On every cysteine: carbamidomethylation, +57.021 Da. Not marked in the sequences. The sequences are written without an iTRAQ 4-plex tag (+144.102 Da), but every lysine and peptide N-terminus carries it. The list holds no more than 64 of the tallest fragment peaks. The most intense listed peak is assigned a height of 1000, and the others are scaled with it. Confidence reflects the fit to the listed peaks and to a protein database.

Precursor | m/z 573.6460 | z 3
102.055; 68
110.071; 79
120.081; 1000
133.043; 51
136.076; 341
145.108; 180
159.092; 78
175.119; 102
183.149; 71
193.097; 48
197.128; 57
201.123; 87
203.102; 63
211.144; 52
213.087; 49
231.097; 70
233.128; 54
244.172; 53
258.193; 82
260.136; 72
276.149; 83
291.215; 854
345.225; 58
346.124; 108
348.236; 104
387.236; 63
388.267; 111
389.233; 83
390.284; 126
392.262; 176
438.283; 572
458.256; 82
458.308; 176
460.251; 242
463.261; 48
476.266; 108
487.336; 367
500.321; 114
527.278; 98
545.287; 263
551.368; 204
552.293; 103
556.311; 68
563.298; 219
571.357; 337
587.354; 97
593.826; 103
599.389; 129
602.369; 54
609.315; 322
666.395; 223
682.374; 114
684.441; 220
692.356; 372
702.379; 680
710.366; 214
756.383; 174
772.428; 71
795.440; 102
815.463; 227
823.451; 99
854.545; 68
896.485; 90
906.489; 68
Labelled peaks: 102.055 is Imm-E; 120.081 is Imm-F; 145.108 is cleaved tag; 201.123 is int LS; 203.102 is int TE-CO; 213.087 is int TE-H2O; 231.097 is int TE; 276.149 is b1; 291.215 is y1; 346.124 is int TED; 389.233 is b2; 438.283 is y2; 458.256 is b3-H2O; 476.266 is b3; 545.287 is b4-H2O; 551.368 is y3; 563.298 is b4; 666.395 is y4; 682.374 is a5; 692.356 is b5-H2O; 710.366 is b5; 795.440 is y5; 823.451 is b6; 896.485 is y6; 906.489 is b7-H2O
Best hit: MLSSFLTEDLFK [99%]
Molecular formula: C74[13C]6H127N15[15N]2O22S; Precursor mass error: -2.5 ppm; Share of listed intensity explained: 50%; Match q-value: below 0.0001; Protein match: Aminopeptidase N (Anpep, P97449); Observed mass: 1717.916 Da; Residues the ladder does not order: none

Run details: This sample is of Mus musculus origin. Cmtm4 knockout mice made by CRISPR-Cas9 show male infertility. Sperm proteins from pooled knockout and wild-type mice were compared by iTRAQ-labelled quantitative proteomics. Sample conditions: material: sperm; itraq mix: Cmtm4 knockout and wild type. The enzyme used for digestion was trypsin. The spectra were recorded on Q Exactive.